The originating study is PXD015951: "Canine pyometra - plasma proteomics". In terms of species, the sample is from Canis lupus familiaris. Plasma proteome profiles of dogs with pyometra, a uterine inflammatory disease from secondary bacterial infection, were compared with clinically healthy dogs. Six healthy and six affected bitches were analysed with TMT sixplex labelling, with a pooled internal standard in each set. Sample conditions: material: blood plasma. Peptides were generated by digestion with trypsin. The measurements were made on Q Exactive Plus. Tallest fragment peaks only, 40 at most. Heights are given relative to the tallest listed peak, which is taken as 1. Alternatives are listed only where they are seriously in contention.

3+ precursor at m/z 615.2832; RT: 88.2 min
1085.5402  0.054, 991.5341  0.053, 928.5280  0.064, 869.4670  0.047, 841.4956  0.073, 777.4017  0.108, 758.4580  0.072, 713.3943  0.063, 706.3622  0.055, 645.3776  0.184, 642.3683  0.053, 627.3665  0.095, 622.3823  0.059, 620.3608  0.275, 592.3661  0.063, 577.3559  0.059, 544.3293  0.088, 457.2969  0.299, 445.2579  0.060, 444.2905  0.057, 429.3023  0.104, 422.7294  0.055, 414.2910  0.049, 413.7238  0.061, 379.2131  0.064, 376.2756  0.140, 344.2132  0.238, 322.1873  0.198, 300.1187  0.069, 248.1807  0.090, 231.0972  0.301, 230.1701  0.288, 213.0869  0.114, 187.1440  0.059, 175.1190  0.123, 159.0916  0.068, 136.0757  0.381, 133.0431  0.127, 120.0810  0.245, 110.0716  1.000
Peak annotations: 133.0431 is immonium C(cam) | 136.0757 is immonium Y | 213.0869 is y2-H2O | 230.1701 is intact tag | 231.0972 is y2 | 642.3683 is b4-CH4SO | 706.3622 is b4 | 777.4017 is b5 | 991.5341 is b7
Putative peptide: [+229.1629]-M[+15.9949]VETALTPDSC[+57.0215]YPD
Confidence: high, 90%
Modified residues: a TMT 6/10/11-plex tag on the N-terminus, oxidation on M1 and carbamidomethylation on C11
Precursor error: +3.2 ppm
Share of listed intensity explained: 26%
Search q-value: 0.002
Taxon: Canis lupus
Precursor neutral mass: 1842.828 Da